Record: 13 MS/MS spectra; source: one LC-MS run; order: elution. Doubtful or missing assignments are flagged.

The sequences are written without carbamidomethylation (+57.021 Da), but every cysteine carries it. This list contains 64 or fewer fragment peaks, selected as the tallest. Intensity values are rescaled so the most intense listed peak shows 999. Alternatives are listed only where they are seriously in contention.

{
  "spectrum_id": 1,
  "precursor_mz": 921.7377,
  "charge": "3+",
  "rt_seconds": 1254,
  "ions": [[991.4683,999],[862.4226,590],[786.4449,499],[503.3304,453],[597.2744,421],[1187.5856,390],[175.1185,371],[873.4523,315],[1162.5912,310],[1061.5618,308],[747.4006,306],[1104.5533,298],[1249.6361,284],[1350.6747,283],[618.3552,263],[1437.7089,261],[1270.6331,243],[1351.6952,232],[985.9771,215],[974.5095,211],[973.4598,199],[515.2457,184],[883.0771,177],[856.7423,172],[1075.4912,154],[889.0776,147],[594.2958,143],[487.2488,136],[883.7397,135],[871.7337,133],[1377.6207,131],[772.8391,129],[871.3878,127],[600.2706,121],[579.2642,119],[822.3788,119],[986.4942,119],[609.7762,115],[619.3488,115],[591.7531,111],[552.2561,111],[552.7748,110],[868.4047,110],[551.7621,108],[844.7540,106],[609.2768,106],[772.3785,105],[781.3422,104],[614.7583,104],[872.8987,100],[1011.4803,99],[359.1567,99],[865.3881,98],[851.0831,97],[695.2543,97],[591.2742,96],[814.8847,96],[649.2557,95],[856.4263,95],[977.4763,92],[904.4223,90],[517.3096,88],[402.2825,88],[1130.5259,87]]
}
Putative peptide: GAS(ph)RSSS(ph)PGAGGGHSTSTSTSPATTLQR, probability 0.25 / GASRS(ph)SS(ph)PGAGGGHSTSTSTSPATTLQR, probability 0.25 / GASRSS(ph)S(ph)PGAGGGHSTSTSTSPATTLQR, probability 0.20 / GAS(ph)RS(ph)SSPGAGGGHSTSTSTSPATTLQR, probability 0.05
Interpreted peaks for the first candidate: y1 = 175.12, y4 = 517.31, b14-H3PO4 2+ = 614.76, y5 = 618.36, b7-H3PO4 = 695.25, y7 = 786.44, precursor-H3PO4 3+ = 889.08, y9 = 974.51, y21-NH3 2+ = 977.48, y21 2+ = 985.98, y10 = 1061.56, y11 = 1162.59, y12 = 1249.64, y13 = 1350.67, y14 = 1437.71

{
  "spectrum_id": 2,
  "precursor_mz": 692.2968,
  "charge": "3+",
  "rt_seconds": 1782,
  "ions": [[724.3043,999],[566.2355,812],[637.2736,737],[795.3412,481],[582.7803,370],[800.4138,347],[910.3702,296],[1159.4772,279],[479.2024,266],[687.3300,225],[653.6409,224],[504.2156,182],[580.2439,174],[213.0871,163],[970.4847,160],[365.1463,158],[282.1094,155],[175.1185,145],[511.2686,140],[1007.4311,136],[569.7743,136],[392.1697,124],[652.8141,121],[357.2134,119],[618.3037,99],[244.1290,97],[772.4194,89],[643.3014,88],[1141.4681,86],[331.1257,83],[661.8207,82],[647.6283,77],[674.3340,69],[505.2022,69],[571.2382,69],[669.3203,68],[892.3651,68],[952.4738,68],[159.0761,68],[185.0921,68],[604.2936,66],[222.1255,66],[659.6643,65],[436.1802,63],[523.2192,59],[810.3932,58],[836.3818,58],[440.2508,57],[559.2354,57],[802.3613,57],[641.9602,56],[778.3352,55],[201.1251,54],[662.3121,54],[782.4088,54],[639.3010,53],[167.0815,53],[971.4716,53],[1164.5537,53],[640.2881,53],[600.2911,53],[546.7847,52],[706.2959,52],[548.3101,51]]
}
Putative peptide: KDLTGGDLTS(ph)PDASASSCGR, probability 0.75 / KDLTGGDLT(ph)SPDASASSCGR, probability 0.25
Interpreted peaks for the first candidate: int. TG = 159.08, y1 = 175.12, int. PD-CO = 185.09, int. PD = 213.09, b2 = 244.13, int. TGGD = 331.13, b3 = 357.21, y3 = 392.17, b4-H2O = 440.25, y4 = 479.20, y10 2+ = 504.22, y5 = 566.24, y6 = 637.27, b7-H2O = 669.32, b7 = 687.33, y7-H2O = 706.30, y7 = 724.30, a8 = 772.42, b8-H2O = 782.41, y8 = 795.34, b8 = 800.41, y9-H2O = 892.37, y9 = 910.37, b10-H3PO4 = 970.48

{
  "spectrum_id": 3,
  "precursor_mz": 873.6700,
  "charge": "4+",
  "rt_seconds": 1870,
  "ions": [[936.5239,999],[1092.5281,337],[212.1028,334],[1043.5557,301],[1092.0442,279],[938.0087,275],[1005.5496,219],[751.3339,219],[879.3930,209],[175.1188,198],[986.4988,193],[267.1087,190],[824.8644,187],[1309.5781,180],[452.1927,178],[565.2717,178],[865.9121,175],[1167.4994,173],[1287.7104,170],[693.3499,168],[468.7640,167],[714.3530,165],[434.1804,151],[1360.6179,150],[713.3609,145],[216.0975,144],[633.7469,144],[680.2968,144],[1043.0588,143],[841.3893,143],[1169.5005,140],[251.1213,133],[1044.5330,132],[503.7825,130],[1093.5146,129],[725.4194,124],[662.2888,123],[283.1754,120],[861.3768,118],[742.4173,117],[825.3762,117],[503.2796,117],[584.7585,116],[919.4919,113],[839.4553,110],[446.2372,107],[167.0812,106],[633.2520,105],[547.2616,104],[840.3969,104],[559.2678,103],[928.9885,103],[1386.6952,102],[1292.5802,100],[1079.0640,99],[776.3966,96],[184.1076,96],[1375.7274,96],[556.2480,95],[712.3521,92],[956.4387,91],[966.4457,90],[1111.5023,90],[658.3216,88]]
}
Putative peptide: EHANIDAQSGSQAPNPSTTISPGKS(ph)PPPAKEAAR, probability 0.90
Interpreted peaks: y1 = 175.12, int. PN-CO = 184.11, int. PN = 212.10, int. QS = 216.10, b2 = 267.11, int. PGK = 283.18, b4-H2O = 434.18, y4 = 446.24, b4 = 452.19, y9 2+ = 468.76, y10-H3PO4 2+ = 503.28, y10-H3PO4 2+ iso1 = 503.78, b5-H2O = 547.26, b5 = 565.27, b6-H2O = 662.29, b6 = 680.30, y13 2+ = 693.35, y7 = 742.42, b7 = 751.33, b8-H2O = 861.38, b8 = 879.39, y9-NH3 = 919.49, y9 = 936.52, y19 2+ = 986.50, y10-H3PO4 = 1005.55, y21-H3PO4 2+ = 1043.06, y21-H3PO4 2+ iso1 = 1043.56, y21 2+ = 1092.04, b22-H2O 2+ = 1093.51, y13-H3PO4 = 1287.71, b13 = 1309.58

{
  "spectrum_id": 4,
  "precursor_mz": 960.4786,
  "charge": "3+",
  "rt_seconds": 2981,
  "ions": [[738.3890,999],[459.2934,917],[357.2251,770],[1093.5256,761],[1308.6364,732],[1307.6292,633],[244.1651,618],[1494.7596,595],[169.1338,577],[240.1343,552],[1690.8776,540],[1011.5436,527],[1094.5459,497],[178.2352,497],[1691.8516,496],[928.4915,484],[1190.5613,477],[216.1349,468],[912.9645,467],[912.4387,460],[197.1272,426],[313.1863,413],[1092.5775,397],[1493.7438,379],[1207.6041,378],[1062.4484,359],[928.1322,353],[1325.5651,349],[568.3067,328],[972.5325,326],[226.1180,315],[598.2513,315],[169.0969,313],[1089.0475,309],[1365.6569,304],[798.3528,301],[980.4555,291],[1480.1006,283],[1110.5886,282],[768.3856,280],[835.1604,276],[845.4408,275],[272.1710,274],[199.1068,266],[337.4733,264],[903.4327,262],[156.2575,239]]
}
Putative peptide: VTRPNTS(ph)PEKPVSVTINFEDEPSKK, probability 0.70 / VTRPNT(ph)SPEKPVSVTINFEDEPSKK, probability 0.20
Interpreted peaks for the first candidate: int. PSK = 313.19, b3 = 357.23, y4 = 459.29, b7-H3PO4 = 738.39, y15 2+ = 845.44, b9 = 1062.45, b19 2+ = 1089.05, b10-H3PO4 = 1092.58, y9 = 1093.53, b10 = 1190.56, y11 = 1307.63, y11 iso1 = 1308.64, y13 = 1493.74, y13 iso1 = 1494.76

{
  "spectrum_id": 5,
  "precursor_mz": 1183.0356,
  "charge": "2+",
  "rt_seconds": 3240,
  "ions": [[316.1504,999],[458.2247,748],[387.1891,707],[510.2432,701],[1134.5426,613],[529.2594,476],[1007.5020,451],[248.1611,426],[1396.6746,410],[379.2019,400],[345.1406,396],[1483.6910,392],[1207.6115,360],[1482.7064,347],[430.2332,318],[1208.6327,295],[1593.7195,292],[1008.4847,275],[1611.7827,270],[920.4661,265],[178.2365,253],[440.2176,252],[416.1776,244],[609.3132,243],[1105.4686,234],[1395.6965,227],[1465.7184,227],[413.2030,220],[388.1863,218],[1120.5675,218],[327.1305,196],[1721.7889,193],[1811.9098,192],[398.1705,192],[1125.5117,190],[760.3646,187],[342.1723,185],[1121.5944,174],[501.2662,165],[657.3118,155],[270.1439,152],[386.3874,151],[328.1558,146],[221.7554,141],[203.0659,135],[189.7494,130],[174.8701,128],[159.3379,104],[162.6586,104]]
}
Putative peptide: SDIAAAQQSGMSLSNS(ph)KVMMTK, probability 0.95
Interpreted peaks: b2 = 203.07, y2 = 248.16, b3 = 316.15, y3 = 379.20, b4 = 387.19, a5 = 430.23, b5-H2O = 440.22, b5 = 458.22, a6 = 501.27, y4 = 510.24, b6 = 529.26, y5 = 609.31, b7 = 657.31, y8-H3PO4 = 920.47, y9-H3PO4 = 1007.50, y9 = 1105.47, y10-H3PO4 = 1120.57, y11-H3PO4 = 1207.61, y13-H3PO4 = 1395.70, y14-H3PO4 = 1482.71

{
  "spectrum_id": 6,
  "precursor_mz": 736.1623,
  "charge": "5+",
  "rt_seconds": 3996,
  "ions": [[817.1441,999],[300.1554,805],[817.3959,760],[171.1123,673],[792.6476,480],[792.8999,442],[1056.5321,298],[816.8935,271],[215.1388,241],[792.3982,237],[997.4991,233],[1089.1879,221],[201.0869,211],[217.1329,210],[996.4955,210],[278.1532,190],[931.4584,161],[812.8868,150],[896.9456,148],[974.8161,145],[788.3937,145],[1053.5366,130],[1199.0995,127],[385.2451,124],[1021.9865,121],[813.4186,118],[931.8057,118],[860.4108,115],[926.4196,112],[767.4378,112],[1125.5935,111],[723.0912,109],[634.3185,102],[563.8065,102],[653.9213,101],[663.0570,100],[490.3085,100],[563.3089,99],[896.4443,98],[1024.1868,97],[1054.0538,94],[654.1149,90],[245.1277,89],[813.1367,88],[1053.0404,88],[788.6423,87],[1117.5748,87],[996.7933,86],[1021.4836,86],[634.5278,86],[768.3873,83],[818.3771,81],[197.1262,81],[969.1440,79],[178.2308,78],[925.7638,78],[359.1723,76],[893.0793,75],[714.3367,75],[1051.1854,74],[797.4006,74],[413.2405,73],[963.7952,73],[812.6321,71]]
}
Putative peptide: VAEIPFNSTNKY(ph)QLSIHEREDSPQSHVLVMK, probability 0.55 / VAEIPFNS(ph)TNKYQLSIHEREDSPQSHVLVMK, probability 0.25 / VAEIPFNST(ph)NKYQLSIHEREDSPQSHVLVMK, probability 0.10
Interpreted peaks for the first candidate: b2 = 171.11, y2 = 278.15, b3 = 300.16, int. PFN = 359.17, a4 = 385.25, b4 = 413.24, y4 = 490.31, y10 2+ = 563.31, y10 2+ iso1 = 563.81, y15 2+ = 896.44, y15 2+ iso1 = 896.95, y17 2+ = 996.50, y18 2+ = 1053.04, y18 2+ iso1 = 1053.54, y10 = 1125.59

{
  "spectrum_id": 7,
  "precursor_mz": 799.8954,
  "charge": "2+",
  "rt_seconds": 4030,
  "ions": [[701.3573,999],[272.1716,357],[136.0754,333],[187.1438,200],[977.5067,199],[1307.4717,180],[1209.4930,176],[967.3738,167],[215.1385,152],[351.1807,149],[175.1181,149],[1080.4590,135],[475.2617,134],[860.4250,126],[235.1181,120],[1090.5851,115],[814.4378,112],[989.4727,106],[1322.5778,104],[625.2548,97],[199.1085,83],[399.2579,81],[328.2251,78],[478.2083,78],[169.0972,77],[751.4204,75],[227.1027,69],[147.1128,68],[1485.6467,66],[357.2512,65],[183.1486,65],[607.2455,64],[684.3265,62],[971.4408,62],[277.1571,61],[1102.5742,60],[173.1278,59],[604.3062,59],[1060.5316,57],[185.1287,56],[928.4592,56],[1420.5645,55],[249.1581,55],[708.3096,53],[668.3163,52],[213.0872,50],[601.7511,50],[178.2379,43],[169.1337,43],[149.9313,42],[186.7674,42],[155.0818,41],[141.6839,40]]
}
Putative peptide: TILALEYSS(ph)PATPR, probability 0.55 / TILALEYSSPAT(ph)PR, probability 0.35 / TILALEYS(ph)SPATPR, probability 0.05
Interpreted peaks for the first candidate: imm(Y) = 136.08, y1 = 175.12, a2 = 187.14, b2 = 215.14, y2 = 272.17, b3 = 328.23, b4 = 399.26, y12-NH3 2+ = 684.33, y6 = 708.31, y8-H3PO4 = 860.43, y9-H3PO4 = 989.47, y10-H3PO4 = 1102.57

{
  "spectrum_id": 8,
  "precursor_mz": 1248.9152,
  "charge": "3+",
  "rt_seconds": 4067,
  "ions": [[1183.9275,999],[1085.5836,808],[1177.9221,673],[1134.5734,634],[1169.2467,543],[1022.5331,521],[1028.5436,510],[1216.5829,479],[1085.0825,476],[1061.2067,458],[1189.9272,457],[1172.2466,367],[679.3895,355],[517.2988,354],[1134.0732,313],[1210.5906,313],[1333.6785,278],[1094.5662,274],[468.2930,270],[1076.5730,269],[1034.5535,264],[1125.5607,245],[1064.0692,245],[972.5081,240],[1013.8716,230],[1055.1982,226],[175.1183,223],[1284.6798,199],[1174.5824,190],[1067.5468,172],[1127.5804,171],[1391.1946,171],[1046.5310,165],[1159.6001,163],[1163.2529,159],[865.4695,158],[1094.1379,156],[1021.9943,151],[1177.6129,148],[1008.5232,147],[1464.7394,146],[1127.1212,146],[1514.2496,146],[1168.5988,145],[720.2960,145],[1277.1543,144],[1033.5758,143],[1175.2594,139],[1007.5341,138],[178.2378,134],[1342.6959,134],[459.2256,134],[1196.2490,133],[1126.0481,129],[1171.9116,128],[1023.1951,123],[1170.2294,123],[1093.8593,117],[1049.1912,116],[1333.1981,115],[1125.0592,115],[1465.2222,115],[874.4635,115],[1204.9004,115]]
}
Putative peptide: GMYDGPVFDLTTT(ph)PKGGTPAGSTRGS(ph)PTRPNPPVR, probability 0.35 / GMYDGPVFDLT(ph)TTPKGGTPAGSTRGS(ph)PTRPNPPVR, probability 0.10
Interpreted peaks for the first candidate: y1 = 175.12, y4 = 468.29, y9 2+ = 517.30, y6 = 679.39, b7 = 720.30, y20-H3PO4 2+ = 972.51, y22-H3PO4 2+ = 1085.08, y22-H3PO4 2+ iso1 = 1085.58, y22-H2O 2+ = 1125.06, y22-NH3 2+ = 1125.56, y22 2+ = 1134.07, y22 2+ iso1 = 1134.57, y26-H3PO4 2+ = 1333.20

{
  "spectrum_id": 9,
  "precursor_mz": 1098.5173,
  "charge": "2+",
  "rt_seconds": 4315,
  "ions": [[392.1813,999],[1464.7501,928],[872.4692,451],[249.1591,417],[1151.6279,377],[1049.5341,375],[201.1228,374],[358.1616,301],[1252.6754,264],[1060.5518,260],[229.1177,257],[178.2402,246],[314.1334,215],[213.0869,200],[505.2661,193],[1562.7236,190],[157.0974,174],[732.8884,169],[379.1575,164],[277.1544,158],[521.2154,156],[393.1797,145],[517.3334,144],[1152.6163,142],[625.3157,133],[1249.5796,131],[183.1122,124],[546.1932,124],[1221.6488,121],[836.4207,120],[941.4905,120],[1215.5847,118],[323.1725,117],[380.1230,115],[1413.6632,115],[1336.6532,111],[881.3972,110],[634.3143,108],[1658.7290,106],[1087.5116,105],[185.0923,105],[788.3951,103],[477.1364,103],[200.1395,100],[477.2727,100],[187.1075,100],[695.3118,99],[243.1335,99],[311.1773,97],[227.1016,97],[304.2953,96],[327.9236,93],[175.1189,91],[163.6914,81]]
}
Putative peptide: YIDLEPDTPLS(ph)PEELKEK, probability 0.90
Interpreted peaks: int. PD-CO = 185.09, int. ID-CO = 201.12, int. PD = 213.09, int. EP = 227.10, int. ID = 229.12, int. LE = 243.13, a2 = 249.16, b2 = 277.15, int. PDT = 314.13, int. DLE = 358.16, b3 = 392.18, a4 = 477.27, b4 = 505.27, y4 = 517.33, y10 2+ = 625.32, b5 = 634.31, y13-H3PO4 2+ = 732.89, y7 = 872.47, y8-H3PO4 = 941.49, precursor-H3PO4 2+ = 1049.53, y10-H3PO4 = 1151.63, y11-H3PO4 = 1252.68, y13-H3PO4 = 1464.75, y13 = 1562.72

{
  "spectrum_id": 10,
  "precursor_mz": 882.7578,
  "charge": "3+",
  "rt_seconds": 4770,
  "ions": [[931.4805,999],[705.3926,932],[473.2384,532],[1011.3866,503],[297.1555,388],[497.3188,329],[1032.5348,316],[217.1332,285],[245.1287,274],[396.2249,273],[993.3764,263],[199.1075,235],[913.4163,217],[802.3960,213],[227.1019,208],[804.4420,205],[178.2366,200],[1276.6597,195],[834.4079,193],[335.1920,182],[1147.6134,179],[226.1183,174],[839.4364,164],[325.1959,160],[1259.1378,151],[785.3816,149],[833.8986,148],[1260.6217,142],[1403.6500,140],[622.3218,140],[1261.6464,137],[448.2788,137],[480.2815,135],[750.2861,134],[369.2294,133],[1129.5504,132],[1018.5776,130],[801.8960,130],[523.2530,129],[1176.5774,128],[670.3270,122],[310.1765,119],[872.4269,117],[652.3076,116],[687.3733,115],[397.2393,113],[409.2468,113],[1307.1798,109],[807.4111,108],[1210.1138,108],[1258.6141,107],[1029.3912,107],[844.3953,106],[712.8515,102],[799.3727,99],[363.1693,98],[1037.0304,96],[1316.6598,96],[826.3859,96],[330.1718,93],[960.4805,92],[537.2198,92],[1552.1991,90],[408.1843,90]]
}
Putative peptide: RVS(ph)GGSGSSSSPFLDLTPEPGAAVYK, probability 0.75 / RVSGGS(ph)GSSSSPFLDLTPEPGAAVYK, probability 0.10 / RVSGGSGS(ph)SSSPFLDLTPEPGAAVYK, probability 0.05
Interpreted peaks for the first candidate: int. PGA = 226.12, int. PGAA = 297.16, y2 = 310.18, b3-H3PO4 = 325.20, int. PGAAV = 396.22, y3 = 409.25, int. PFLD = 473.24, y4 = 480.28, int. PEPGAA = 523.25, b5 = 537.22, y12-NH3 2+ = 622.32, b8-H3PO4 = 670.33, y13 2+ = 687.37, y7 = 705.39, b8-H2O = 750.29, b10-H3PO4 = 844.40, y9 = 931.48, b11-H2O = 1011.39, b11 = 1029.39, y10 = 1032.53, b15-H3PO4 = 1403.65
Likely co-fragmented peptide: VGEGFEETLGEAVISTK [z=2] - y3 = 335.19, y4 = 448.28, y8 = 804.44, y10 = 1018.58, y11 = 1147.61, y12 = 1276.66

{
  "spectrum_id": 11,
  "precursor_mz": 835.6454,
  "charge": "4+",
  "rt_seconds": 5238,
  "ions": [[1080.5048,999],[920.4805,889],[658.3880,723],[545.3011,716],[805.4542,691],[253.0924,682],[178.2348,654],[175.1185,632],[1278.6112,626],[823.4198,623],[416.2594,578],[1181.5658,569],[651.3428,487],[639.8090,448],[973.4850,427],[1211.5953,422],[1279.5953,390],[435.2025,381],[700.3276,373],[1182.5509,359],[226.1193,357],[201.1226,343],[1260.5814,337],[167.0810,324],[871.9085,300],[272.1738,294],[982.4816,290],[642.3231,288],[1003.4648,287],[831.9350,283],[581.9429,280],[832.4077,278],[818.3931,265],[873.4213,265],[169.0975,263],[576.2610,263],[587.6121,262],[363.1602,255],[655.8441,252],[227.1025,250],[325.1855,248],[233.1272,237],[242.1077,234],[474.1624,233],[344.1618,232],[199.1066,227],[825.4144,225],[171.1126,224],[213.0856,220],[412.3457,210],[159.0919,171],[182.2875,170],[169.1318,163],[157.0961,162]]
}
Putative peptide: HDLS(ph)PYRVHLTPYTVDSPTCDFLELQR, probability 0.95
Interpreted peaks: int. TP-CO = 171.11, y1 = 175.12, int. TP = 199.11, int. TV = 201.12, b2 = 253.09, y3 = 416.26, int. PTCD = 474.16, y4 = 545.30, int. PYTVD = 576.26, b14 3+ = 587.61, y10 2+ = 639.81, b11-H3PO4 2+ = 651.34, y5 = 658.39, b11 2+ = 700.33, y6 = 805.45, b14-H2O 2+ = 871.91, y7 = 920.48, b17-H3PO4 2+ = 982.48, y8 = 1080.50, y9 = 1181.57, y10 = 1278.61

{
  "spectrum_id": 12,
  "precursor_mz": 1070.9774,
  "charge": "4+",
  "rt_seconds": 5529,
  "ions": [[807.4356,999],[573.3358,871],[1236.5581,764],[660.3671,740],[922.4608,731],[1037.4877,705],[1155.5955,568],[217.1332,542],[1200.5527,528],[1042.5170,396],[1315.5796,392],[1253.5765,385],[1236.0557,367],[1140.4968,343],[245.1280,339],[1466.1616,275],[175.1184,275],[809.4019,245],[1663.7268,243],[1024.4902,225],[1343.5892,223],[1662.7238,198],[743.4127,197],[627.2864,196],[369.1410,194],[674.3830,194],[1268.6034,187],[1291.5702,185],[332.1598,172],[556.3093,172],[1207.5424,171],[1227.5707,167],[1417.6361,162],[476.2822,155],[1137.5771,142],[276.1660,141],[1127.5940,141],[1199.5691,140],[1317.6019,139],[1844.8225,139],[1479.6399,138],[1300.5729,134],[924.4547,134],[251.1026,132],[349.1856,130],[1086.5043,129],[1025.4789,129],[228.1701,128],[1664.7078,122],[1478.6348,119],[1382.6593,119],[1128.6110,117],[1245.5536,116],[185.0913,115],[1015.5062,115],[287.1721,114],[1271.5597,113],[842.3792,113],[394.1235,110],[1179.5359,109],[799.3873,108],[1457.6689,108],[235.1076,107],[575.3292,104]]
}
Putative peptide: VKEFGIS(ph)PSDIPFSQGGGSRPDLS(ph)PSYDYDDFSPSITR, probability 0.85 / VKEFGIS(ph)PSDIPFSQGGGS(ph)RPDLSPSYDYDDFSPSITR, probability 0.05
Interpreted peaks for the first candidate: y1 = 175.12, int. PS = 185.09, int. PF-CO = 217.13, b2 = 228.17, int. FS = 235.11, int. PF = 245.13, int. SY = 251.10, y2 = 276.17, y5 2+ = 287.17, int. PFS = 332.16, int. DYD = 394.12, y4 = 476.28, y5-NH3 = 556.31, y5 = 573.34, b11 2+ = 627.29, y6 = 660.37, b6 = 674.38, b7-H3PO4 = 743.41, y7 = 807.44, y8 = 922.46, b9 = 1025.48, y9 = 1037.49, b10-H3PO4 = 1042.52, b10 = 1140.50, b11-H3PO4 = 1155.60, y10 = 1200.55, y22-H3PO4 2+ = 1207.54, y23-H3PO4 2+ = 1236.06, b11-NH3 = 1236.56, b11 = 1253.58, y11 = 1315.58, y25-H3PO4 2+ = 1343.59, y12 = 1478.63, y12 iso1 = 1479.64, y14 = 1662.72, y14 iso1 = 1663.73, y16-H3PO4 = 1844.82

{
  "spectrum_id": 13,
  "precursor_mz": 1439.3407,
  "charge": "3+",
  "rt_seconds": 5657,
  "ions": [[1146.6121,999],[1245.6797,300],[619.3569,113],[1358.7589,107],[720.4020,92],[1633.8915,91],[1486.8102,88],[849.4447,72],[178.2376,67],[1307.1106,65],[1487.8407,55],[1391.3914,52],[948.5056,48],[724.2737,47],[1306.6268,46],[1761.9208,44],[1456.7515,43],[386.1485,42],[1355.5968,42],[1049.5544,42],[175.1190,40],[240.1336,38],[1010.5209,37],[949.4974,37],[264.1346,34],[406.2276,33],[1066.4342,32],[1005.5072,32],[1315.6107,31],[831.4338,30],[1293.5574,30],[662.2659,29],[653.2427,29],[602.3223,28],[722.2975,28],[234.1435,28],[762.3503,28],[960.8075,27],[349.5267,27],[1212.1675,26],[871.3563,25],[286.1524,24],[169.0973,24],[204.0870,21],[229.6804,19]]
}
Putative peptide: SSSMDQKTPEANSRASSPCQEFEQFQIVPTVETPYLAR, probability 0.90
Interpreted peaks: y1 = 175.12, int. PCQ = 386.15, y5-NH3 = 602.32, y5 = 619.36, y6 = 720.40, y7-H2O = 831.43, y7 = 849.44, y8 = 948.51, y17-H2O 2+ = 1010.52, y9 = 1049.55, y10 = 1146.61, y11 = 1245.68, y12 = 1358.76, y13 = 1486.81, y14 = 1633.89, y15 = 1761.92

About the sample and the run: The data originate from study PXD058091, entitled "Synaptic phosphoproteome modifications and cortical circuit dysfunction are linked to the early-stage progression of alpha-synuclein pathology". Biological source: Mus musculus. Proteins were cut into peptides with trypsin. Data were collected with HCD fragmentation on Orbitrap Fusion Lumos.